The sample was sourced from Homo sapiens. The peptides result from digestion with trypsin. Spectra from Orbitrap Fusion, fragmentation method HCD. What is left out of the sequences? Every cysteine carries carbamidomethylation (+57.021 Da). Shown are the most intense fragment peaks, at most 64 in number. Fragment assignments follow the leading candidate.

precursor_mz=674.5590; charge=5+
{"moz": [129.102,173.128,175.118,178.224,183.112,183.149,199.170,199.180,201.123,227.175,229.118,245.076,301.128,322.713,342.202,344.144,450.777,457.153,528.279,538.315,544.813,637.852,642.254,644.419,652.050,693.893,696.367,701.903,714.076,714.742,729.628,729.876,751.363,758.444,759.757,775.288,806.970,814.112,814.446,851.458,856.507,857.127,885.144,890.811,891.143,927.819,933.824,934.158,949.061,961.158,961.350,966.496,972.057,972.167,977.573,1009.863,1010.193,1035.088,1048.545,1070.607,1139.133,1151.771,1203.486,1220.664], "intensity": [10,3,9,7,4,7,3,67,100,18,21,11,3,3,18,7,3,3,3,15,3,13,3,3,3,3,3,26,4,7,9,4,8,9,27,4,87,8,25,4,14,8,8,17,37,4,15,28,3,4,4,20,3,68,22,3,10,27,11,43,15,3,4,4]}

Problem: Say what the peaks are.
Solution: 175.118 (y1), 644.419 (y5), 322.713 (y5^2), 544.813 (y9^2), 637.852 (y10^2), 701.903 (y11^2), 758.444 (y12^2), 806.970 (y13^2), 538.315 (y13^3), 856.507 (y14^2), 949.061 (y16^2), 977.573 (y17^2), 652.050 (y17^3), 1035.088 (y18^2), 1070.607 (y19^2), 714.076 (y19^3), 1139.133 (y20^2), 759.757 (y20^3), 1220.664 (y21^2), 814.112 (y21^3), 857.127 (y22^3), 890.811 (y23^3), 933.824 (y24^3), 972.167 (y25^3), 1009.863 (y26^3), 227.175 (b2), 342.202 (b3), 199.180 (a2), 173.128 (int. SI-CO), 183.112 (int. SI-H2O), 201.123 (int. SI), 229.118 (int. LD), 245.076 (int. DE), 301.128 (int. YH), 344.144 (int. DID), 891.143 (y23^3 isotope), 934.158 (y24^3 isotope), 1010.193 (y26^3 isotope)

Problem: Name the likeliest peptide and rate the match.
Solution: {"LLDIDETEYHADGGKVPIKWMALESILRR": "99%"}

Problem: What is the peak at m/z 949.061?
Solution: The ion y16^2 accounts for m/z 949.061: the last 16 residues (GKVPIKWMALESILRR), charge 2+.

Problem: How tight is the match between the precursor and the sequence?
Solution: The calculated m/z equals 674.5592; accordingly, the error equals -0.4 ppm.

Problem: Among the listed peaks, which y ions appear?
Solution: y1, y5, y9, y10, y11, y12, y13, y14, y16, y17, y18, y19, y20, y21, y22, y23, y24, y25 and y26.